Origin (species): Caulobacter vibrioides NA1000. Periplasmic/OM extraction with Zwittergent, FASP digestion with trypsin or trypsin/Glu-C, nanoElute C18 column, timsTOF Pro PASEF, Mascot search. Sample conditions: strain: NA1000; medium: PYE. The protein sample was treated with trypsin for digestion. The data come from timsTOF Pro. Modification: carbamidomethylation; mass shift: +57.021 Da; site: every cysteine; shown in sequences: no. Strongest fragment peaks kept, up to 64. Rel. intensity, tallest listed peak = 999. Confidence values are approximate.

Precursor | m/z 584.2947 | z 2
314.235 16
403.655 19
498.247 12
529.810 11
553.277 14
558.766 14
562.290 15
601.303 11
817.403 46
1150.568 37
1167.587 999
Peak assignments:
- y7, 817.403
- y5-H2O, 601.303
- p, 1167.587
Candidate: GRHPTSVEER
Confidence: 60%
Not ruled out: anything else [40%]
Precursor neutral mass: 1166.575 Da